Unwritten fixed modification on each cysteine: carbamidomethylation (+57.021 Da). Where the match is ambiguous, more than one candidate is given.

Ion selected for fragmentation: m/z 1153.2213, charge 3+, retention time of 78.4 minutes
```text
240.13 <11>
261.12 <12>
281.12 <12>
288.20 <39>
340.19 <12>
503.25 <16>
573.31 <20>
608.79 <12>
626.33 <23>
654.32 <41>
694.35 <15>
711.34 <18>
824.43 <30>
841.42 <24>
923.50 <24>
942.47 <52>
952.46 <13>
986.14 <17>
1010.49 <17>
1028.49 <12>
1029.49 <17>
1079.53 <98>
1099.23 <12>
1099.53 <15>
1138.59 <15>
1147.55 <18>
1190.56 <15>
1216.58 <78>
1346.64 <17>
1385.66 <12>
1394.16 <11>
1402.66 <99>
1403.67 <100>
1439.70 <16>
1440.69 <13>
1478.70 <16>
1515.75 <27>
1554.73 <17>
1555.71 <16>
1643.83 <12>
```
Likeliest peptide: YPIE[Methyl]HGIVTNWDDMEKIWHHTFYNELR, 0.80
Neutral mass: 3456.642 Da
Marked peaks:
ion	m/z
y2	288.20
y5	694.35
y6	841.42
y7	942.47
y8	1079.53
y9	1216.58
y9^2+	608.79
y10	1402.66
y11	1515.75
y12	1643.83
y14^2+	952.46
b2	261.12
b5	654.32
b6	711.34
b7	824.43
b8	923.50
b10	1138.59
b12	1439.70
b13	1554.73
b17^2+	1028.49
y22-17^2+	1394.16
a5	626.33
precursor-17^3+	1147.55
internal E[Methyl]H	281.12
y10 M+1	1403.67

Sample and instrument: Sample species: Dreissena polymorpha. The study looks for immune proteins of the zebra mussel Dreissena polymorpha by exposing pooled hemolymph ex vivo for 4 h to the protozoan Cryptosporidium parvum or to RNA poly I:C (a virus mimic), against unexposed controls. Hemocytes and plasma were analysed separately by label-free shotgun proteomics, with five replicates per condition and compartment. The proteins were cleaved with trypsin. The peptides were measured on Q Exactive HF.